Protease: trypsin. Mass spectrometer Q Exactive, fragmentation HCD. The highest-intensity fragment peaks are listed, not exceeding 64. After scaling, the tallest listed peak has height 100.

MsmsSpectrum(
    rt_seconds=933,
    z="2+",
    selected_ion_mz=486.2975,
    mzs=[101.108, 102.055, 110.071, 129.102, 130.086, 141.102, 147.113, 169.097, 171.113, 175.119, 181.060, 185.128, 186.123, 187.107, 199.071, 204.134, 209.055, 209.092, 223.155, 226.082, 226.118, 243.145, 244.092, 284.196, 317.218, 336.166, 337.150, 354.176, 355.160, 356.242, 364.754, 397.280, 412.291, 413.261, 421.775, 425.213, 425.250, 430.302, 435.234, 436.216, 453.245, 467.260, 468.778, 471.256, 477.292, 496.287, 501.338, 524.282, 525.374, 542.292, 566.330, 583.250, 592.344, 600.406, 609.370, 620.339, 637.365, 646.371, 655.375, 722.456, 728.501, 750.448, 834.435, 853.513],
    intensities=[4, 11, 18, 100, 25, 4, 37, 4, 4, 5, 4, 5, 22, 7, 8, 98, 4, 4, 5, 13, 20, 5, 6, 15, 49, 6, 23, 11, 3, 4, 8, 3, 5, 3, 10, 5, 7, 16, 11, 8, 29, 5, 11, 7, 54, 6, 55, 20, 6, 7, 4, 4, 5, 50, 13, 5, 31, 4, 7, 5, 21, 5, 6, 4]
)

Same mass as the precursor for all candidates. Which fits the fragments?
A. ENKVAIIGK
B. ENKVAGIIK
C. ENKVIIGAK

A
The matched b and y ions number 13 for A, 10 for B and 8 for C.

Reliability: 99%
Fragment assignments: 101.108 (Imm-K), 102.055 (a1), 129.102 (y1-H2O), 130.086 (y1-NH3), 147.113 (y1), 171.113 (internal VA), 185.128 (internal AI), 186.123 (y2-H2O), 187.107 (y2-NH3), 204.134 (y2), 226.082 (b2-H2O), 243.145 (internal NK), 244.092 (b2), 284.196 (internal VAI), 317.218 (y3), 354.176 (b3-H2O), 355.160 (b3-NH3), 356.242 (y7-NH3++), 364.754 (y7++), 397.280 (internal VAII), 412.291 (y4-H2O), 413.261 (y8-NH3++), 421.775 (y8++), 430.302 (y4), 453.245 (b4-H2O), 471.256 (b4), 477.292 (p-H2O++), 501.338 (y5), 524.282 (b5-H2O), 542.292 (b5), 600.406 (y6), 637.365 (b6-H2O), 655.375 (b6), 728.501 (y7), 750.448 (b7-H2O)